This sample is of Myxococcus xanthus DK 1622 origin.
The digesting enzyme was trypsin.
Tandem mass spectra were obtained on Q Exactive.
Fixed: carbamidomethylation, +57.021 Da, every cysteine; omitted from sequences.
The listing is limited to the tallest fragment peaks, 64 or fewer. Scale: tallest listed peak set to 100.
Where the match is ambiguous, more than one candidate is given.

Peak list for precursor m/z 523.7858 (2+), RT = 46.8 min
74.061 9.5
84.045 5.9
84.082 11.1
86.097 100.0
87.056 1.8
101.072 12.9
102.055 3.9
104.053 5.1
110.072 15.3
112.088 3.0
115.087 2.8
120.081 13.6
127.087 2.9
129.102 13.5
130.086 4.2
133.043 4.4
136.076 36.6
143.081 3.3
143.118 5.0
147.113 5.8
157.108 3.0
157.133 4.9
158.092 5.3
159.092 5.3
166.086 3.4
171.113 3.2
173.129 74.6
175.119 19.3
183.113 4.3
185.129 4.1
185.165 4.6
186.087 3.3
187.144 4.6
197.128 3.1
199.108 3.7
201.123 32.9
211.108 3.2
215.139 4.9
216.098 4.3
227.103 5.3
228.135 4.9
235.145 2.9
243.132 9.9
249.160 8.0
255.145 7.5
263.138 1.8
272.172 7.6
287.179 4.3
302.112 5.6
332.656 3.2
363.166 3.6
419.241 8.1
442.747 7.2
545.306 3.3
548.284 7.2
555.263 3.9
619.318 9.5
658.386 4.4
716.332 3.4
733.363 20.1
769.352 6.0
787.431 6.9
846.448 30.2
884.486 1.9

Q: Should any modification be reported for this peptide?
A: Modifications to report: none.

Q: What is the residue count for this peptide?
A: The peptide is 9 residues long.

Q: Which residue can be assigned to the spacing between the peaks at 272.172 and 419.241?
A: For a gap of 147.069, the match is phenylalanine (F), with residue mass 147.068.

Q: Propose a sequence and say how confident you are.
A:
1. TVLNAEFPR (prob. 99%)

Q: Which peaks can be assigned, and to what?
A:
175.119: y1
272.172: y2
419.241: y3
548.284: y4
619.318: y5
733.363: y6
846.448: y7
201.123: b2
157.108: y1-H2O
158.092: y1-NH3
255.145: y2-NH3
716.332: y6-NH3
183.113: b2-H2O
74.061: a1
173.129: a2
186.087: internal NA
228.135: internal LN
84.045: immonium E-H2O
86.097: immonium L/I
87.056: immonium N
102.055: immonium E
112.088: immonium R-NH3
120.081: immonium F

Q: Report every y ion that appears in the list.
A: y1, y2, y3, y4, y5, y6 and y7.